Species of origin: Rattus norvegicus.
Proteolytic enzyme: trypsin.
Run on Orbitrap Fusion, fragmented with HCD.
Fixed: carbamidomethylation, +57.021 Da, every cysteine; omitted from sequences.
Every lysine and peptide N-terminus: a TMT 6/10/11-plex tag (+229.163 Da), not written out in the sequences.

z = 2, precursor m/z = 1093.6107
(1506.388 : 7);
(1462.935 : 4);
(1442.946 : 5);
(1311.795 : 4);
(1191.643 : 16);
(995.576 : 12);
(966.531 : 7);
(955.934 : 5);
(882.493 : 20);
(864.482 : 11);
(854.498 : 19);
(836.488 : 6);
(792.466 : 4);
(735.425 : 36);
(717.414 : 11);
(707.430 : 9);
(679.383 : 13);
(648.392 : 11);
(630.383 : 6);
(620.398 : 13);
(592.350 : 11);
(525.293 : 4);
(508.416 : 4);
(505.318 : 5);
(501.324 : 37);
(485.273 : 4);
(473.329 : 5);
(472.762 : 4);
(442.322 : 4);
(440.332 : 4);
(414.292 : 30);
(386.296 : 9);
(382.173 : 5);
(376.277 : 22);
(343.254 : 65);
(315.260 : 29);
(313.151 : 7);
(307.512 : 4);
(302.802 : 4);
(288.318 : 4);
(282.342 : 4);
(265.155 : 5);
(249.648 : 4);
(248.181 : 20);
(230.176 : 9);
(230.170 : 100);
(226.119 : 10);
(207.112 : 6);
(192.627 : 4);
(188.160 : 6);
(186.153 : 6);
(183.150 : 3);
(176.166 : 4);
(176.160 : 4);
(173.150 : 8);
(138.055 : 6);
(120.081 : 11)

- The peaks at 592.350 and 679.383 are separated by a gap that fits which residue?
  For a gap of 87.033, the match is serine (S), with residue mass 87.032.

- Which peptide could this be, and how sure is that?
  1) LASFSFLPQSSLSSEK (0.99)

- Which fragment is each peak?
  120.081: Imm-F
226.119: PQ internal
230.170: cleaved tag
313.151: PQS internal
315.260: a1
343.254: b1
376.277: y1
386.296: a2
414.292: b2
473.329: a3
501.324: b3
505.318: y2
592.350: y3
620.398: a4
630.383: b4-18
648.392: b4
679.383: y4
707.430: a5
717.414: b5-18
735.425: b5
792.466: y5
854.498: a6
864.482: b6-18
882.493: b6
966.531: y7
995.576: b7
1191.643: y9

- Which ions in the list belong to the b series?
  b1, b2, b3, b4, b5, b6 and b7.

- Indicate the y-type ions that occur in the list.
  y1, y2, y3, y4, y5, y7 and y9.